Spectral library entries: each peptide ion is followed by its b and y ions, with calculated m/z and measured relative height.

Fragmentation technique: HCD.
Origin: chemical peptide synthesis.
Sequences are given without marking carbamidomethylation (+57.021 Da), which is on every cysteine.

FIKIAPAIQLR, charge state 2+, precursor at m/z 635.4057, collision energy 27
175.119	3	y1
261.160	14	b2
288.203	1	y2
349.221	1	y6++
384.740	1	y7++
389.255	17	b3
416.262	2	y3
441.282	1	y8++
502.339	40	b4
505.329	90	y9++
529.346	1	y4
561.872	9	y10++
573.376	31	b5
600.383	2	y5
697.436	100	y6
741.466	1	b7
768.473	99	y7
854.550	1	b8
881.557	75	y8
1009.652	26	y9

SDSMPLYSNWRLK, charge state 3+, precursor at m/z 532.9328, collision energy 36
147.113	28	y1
203.066	48	b2
260.197	18	y2
290.098	29	b3
416.298	4	y3
483.761	7	y7++
540.303	6	y8++
588.830	58	y9++
716.420	14	y5
803.452	51	y6
966.516	100	y7
1079.600	30	y8
1176.652	29	y9

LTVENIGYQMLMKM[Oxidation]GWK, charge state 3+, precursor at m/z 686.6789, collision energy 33
147.113	67	y1
215.139	100	b2
269.128	9	y4++
390.214	11	y3
537.249	12	y4
665.344	35	y5
694.830	45	y11++
751.372	18	y12++
796.384	31	y6
808.393	38	y13++
872.915	36	y14++
890.462	16	b8
909.469	37	y7
922.449	28	y15++
1040.509	18	y8
1388.652	16	y11

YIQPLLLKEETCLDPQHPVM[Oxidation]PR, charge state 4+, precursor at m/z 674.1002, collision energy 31
175.119	4	y1
272.172	5	y2
277.155	42	b2
308.168	6	y5++
376.697	20	y6++
405.213	28	b3
489.253	100	y8++
518.276	3	y4
546.766	10	y9++
603.308	10	y10++
615.328	62	y5
618.294	11	y15+++
655.989	11	y16+++
683.324	10	y11++
693.684	14	y17+++
693.691	14	b17+++
731.378	7	y18+++
733.848	10	y12++
752.387	18	y6
763.729	90	y19+++
798.369	7	y13++
806.415	11	y20+++
840.427	5	b21+++
862.890	11	y14++
880.446	5	y7
926.938	16	y15++
977.499	16	y8
983.480	9	y16++

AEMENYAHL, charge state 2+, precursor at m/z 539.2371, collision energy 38
132.102	11	y1
201.087	59	b2
269.161	100	y2
332.127	4	b3
340.198	27	y3
461.170	3	b4
503.261	12	y4
617.304	15	y5
746.347	21	y6
877.387	11	y7

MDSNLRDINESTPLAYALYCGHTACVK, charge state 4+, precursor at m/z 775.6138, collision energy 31
136.075	51	Imm-Y
147.113	31	y1
246.181	14	y2
247.075	34	b2
334.107	7	b3
406.212	17	y3
416.685	10	b7++
466.707	8	y8++
477.249	16	y4
530.248	7	b9++
548.239	23	y9++
575.281	67	y15+++
578.297	21	y5
594.769	25	b10++
604.781	26	y10++
638.285	6	b11++
640.300	43	y11++
715.356	16	y6
717.335	6	b6
721.831	46	y12++
757.350	100	y13++
772.377	43	y7
813.892	28	y14++
832.362	19	b7
862.418	96	y15++
912.942	16	y16++
932.408	45	y8
945.446	29	b8
1059.489	21	b9
1095.471	51	y9
1188.531	15	b10
1208.555	30	y10
1275.563	14	b11
1376.611	31	b12
1442.656	17	y12
1513.693	8	y13

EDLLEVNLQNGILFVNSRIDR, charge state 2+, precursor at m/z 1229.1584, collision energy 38
175.119	100	y1
245.077	78	b2
290.146	9	y2
358.161	97	b3
403.230	10	y3
471.245	21	b4
600.288	20	b5
699.356	9	b6
760.406	6	y6
929.518	12	y16++
1006.543	7	y8
1107.124	7	y19++

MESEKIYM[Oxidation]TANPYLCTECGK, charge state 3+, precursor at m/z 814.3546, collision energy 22
147.113	3	y1
204.134	4	y2
261.090	19	b2
364.165	6	y3
377.647	4	y6++
434.189	4	y7++
493.208	2	y4
514.725	3	b8++
515.720	3	y8++
564.247	100	y9++
565.249	34	b9++
594.255	9	y5
600.767	22	b10++
621.268	33	y10++
657.789	50	b11++
706.315	7	b12++
718.344	4	b6
754.286	32	y6
780.828	3	y13++
787.847	8	b13++
844.389	8	b14++
867.370	31	y7
881.407	4	b7
924.404	2	b15++
1028.443	5	b8
1030.433	13	y8
1047.471	3	y17++
1090.987	11	y18++
1119.465	2	b18++
1127.486	74	y9
1129.490	18	b9
1155.508	3	y19++
1200.527	16	b10
1241.529	32	y10
1314.570	34	b11

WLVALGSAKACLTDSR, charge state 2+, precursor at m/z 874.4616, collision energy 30
175.119	8	y1
262.151	59	y2
300.171	50	b2
399.239	21	b3
470.276	11	b4
675.346	39	y13++
724.880	59	y14++
751.340	10	y6
822.377	27	y7
950.472	22	y8
1021.510	21	y9
1108.542	12	y10
1165.563	100	y11
1278.647	35	y12
1349.684	37	y13
1448.753	9	y14
1486.772	11	b14

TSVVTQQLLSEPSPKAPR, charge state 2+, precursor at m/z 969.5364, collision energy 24
175.119	10	y1
272.172	39	y2
288.155	15	b3
343.209	20	y3
387.224	13	b4
568.357	19	y5
725.904	22	y13++
744.389	19	b7
752.441	100	y7
776.428	32	y14++
825.962	26	y15++
857.473	30	b8
875.497	17	y16++
881.484	32	y8
882.481	20	b17++
968.516	79	y9
1057.589	10	b10
1081.600	49	y10
1194.684	35	y11
1322.743	31	y12
1450.801	14	y13
1551.849	15	y14
1666.901	16	b16

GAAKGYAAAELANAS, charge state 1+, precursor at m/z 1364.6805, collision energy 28
328.198	17	b4
385.219	26	b5
548.283	40	b6
619.320	98	b7
690.357	100	b8
761.394	67	b9
890.437	89	b10
1003.521	68	b11
1074.558	49	b12
1259.638	19	b14

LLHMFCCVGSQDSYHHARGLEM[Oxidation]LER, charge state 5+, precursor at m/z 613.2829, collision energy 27
175.119	3	y1
227.175	1	b2
321.675	1	b5++
364.234	3	b3
401.691	5	b6++
455.567	1	y11+++
481.706	7	b7++
495.275	2	b4
509.921	1	y12+++
510.269	1	y8++
531.240	1	b8++
538.932	3	y13+++
545.787	3	y9++
564.281	1	y4
577.274	5	y14+++
614.317	58	y10++
619.960	6	y15+++
642.343	6	b5
648.971	12	y16+++
667.978	100	y17+++
682.846	4	y11++
701.001	15	y18+++
754.344	4	y19+++
764.378	2	y12++
802.374	6	b6
806.408	2	y6
807.894	3	y13++
865.407	5	y14++
929.437	1	y15++
962.405	6	b7
963.429	4	b24+++
1001.463	2	y17++